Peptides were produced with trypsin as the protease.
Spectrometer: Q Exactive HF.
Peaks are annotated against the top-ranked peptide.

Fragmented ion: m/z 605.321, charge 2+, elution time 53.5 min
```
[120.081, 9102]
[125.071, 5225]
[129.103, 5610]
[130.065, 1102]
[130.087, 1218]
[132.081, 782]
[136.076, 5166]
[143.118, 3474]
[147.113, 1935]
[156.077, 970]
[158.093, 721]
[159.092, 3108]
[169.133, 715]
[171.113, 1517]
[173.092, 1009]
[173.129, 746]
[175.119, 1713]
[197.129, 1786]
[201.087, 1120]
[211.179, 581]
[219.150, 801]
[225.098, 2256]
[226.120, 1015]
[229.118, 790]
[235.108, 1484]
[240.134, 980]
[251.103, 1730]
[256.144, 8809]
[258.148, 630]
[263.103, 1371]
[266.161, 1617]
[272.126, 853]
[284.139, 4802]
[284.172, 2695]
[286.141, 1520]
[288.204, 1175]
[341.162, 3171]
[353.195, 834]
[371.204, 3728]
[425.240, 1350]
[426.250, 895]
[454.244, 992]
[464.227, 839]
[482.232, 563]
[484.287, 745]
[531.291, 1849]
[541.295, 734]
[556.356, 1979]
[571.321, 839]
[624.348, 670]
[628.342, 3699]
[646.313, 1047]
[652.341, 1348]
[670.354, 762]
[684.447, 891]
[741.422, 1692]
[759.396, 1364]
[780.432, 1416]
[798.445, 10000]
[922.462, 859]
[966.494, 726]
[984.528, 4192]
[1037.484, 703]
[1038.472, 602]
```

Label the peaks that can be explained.
y1-H2O at 129.103, y1-NH3 at 130.087, y1 at 147.113, imm. W at 159.092, b3 at 226.120, y2-H2O at 266.161, y2 at 284.172, int PWG at 341.162, y3-H2O at 353.195, y3 at 371.204, int PWGL at 454.244, y4 at 484.287, y10++ at 541.295, y5 at 571.321, y6 at 628.342, y7 at 741.422, y8-H2O at 780.432, y8 at 798.445, y9 at 984.528

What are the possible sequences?
- GAPWGLGSISHK (very high, 99%)

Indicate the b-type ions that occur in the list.
b3.

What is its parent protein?
Alkaline protease 1 (alp1, P28296, Aspergillus fumigatus), residues 128 to 139; number of other genes with the same peptide: 3.

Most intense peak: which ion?
For m/z 798.445, the assignment is y8: the last 8 residues (GLGSISHK), charge 1+.

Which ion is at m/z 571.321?
At m/z 571.321 the ion is y5, which denotes the last 5 residues (SISHK), charge 1+.